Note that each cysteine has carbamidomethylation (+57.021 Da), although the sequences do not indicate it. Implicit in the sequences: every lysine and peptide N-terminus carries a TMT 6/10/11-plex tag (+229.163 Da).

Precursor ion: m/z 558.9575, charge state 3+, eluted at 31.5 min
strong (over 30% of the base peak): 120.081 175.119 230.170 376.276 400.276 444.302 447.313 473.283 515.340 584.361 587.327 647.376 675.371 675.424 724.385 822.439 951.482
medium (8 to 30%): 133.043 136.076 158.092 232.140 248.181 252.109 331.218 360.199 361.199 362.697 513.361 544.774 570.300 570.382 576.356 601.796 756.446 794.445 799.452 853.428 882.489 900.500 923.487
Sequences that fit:
  TLACFEHNLQGR - 99%
Mods: only the fixed ones
Calculated mass: 1673.8511 Da
Share of listed intensity explained: 72%
Backbone bonds with an ion: 11 of 11
Protein: Osteoclastogenesis associated transmembrane protein 1 (Ostm1, Q4QQU9)
Protein's organism: Rattus norvegicus
Stretches of unproven order: none
Ion assignments: y(1) at 175.12 | y(2) at 232.14 | y(3) at 360.20 | y(4) at 473.28 | y(5) at 587.33 | y(6) at 724.39 | y(6)++ at 362.70 | y(7) at 853.43 | b(1) at 331.22 | b(2) at 444.30 | b(3) at 515.34 | b(4) at 675.37 | b(5) at 822.44 | b(6) at 951.48 | b(7)++ at 544.77 | b(8)++ at 601.80 | y(1)-NH3 at 158.09 | y(5)-NH3 at 570.30 | a(4) at 647.38 | a(5) at 794.45 | a(6) at 923.49 | HN internal at 252.11 | immonium F at 120.08 | immonium C(cam) at 133.04 | cleaved tag at 230.17

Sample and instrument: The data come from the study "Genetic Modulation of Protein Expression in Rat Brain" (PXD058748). Sample origin: Rattus norvegicus. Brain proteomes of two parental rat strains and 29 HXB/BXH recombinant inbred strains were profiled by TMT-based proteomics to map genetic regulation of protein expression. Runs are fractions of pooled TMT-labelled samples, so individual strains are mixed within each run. Sample details: material: whole brain. Proteins were cut into peptides with trypsin. For these measurements the instrument was Orbitrap Fusion and fragmentation was done by HCD.